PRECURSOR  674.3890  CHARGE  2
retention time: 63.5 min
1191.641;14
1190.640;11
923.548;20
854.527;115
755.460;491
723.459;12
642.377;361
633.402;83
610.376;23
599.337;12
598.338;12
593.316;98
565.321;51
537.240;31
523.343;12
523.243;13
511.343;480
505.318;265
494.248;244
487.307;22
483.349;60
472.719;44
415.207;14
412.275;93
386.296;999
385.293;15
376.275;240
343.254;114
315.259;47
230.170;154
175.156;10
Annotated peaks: 755.460 (y_4) | 642.377 (y_3) | 505.318 (y_2) | 494.248 (b_2) | 376.275 (y_1) | 230.170 (whole tag) | 854.527 (y_5) | 343.254 (b_1) | 593.316 (b_3) | 565.321 (a_3) | 315.259 (a_1) | 487.307 (y_2-H2O)
Candidate sequences:
- (tmt)-LC(triox)VLHEK(tmt) - probable
Modified residues: a TMT 6/10/11-plex tag on the N-terminus, trioxidation on C2 and a TMT 6/10/11-plex tag on K7 | Theoretical neutral mass: 1346.7634 Da | Precursor mass error: +0.1 ppm | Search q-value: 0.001 | Observed mass: 1346.763 Da | Order taken from the database: none

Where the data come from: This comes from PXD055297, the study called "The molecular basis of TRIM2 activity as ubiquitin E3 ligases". Organisms in this study: Homo sapiens and Mus musculus. Lysis, reduction/alkylation, SP3 trypsin digestion, TMT isobaric labelling, pooling, offline high pH reversed-phase fractionation; nanoLC C18 with DDA on Orbitrap Fusion Lumos, positive mode. Conditions of this sample: method: TMT isobaric labelling, high pH reversed-phase fractionation, nanoLC-MS/MS DDA; fraction: fraction 11. Digestion was done with trypsin. Ions fragmented via HCD.